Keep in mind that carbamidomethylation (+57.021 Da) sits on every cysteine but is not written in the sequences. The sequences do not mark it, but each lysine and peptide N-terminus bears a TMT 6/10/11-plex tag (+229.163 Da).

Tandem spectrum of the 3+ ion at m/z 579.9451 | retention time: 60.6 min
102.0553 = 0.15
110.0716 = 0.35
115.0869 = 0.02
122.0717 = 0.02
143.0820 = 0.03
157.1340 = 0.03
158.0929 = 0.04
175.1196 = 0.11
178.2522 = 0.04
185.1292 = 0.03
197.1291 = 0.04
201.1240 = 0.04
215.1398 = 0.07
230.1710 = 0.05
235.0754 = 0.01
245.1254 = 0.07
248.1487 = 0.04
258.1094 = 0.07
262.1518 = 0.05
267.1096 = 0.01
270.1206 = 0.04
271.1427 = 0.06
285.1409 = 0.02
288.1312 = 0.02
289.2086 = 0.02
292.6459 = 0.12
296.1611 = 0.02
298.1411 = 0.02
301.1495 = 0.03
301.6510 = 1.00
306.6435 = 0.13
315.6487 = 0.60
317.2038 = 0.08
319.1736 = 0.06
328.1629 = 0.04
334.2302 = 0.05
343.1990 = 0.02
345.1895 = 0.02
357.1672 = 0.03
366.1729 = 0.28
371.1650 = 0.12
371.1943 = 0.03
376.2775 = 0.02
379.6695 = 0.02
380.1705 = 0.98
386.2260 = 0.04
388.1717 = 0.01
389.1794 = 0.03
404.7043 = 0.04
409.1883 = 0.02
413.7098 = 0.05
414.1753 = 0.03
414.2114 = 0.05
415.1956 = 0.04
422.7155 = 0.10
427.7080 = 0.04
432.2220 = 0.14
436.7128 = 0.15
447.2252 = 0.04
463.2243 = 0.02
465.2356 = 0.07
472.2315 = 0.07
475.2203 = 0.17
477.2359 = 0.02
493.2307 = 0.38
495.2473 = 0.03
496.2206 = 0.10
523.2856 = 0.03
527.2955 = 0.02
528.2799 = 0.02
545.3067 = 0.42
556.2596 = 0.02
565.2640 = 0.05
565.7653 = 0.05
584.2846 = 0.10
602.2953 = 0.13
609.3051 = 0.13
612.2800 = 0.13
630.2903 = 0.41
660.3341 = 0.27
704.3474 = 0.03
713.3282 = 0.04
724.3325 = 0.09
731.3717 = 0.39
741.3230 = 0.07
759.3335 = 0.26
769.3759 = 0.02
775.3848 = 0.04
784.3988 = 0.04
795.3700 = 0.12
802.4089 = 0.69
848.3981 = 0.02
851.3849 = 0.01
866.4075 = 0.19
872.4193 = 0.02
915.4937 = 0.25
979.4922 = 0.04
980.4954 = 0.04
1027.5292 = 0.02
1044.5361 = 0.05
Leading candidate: SCH[Oxidation]EIAADLSM[Oxidation]SR [moderate, 80%]; else something else [very low, 20%]
Observed mass: 1736.813 Da
Marked peaks: 102.0553 imm E; 110.0716 imm H; 115.0869 internal-AA-28; 143.0820 internal-AA; 157.1340 internal-IA-28; 158.0929 y1-17; 175.1196 y1; 185.1292 internal-IA; 201.1240 internal-LS; 230.1710 whole tag; 235.0754 internal-SM[Oxidation]; 245.1254 y2-17; 258.1094 internal-AAD; 262.1518 y2; 289.2086 a1; 306.6435 b3-18^2+; 315.6487 b3^2+; 317.2038 b1; 345.1895 y3-64; 371.1650 b4-18^2+; 371.1943 internal-IAAD; 380.1705 b4^2+; 389.1794 y7-18^2+; 409.1883 y3; 427.7080 b5-18^2+; 432.2220 y4-64; 436.7128 b5^2+; 463.2243 b6-18^2+; 472.2315 b6^2+; 477.2359 b2; 496.2206 y4; 545.3067 y5-64; 556.2596 b8-18^2+; 565.2640 b8^2+; 565.7653 b8^2+ iso1; 602.2953 a3; 609.3051 y5; 612.2800 b3-18; 630.2903 b3; 660.3341 y6-64; 724.3325 y6; 731.3717 y7-64; 741.3230 b4-18; 759.3335 b4; 795.3700 y7; 802.4089 y8-64; 848.3981 y8-18; 866.4075 y8; 872.4193 b5; 915.4937 y9-64; 979.4922 y9; 980.4954 y9 iso1; 1044.5361 y10-64

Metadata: Species sampled: Desulfitobacterium hafniense DCB-2. Sample conditions: strain: DCB-2; material: cells; extract: OFF-Gel peptide fraction; fraction: 04. Protease used: trypsin. Peptides were fragmented with HCD and the spectra were recorded on Orbitrap Fusion Lumos.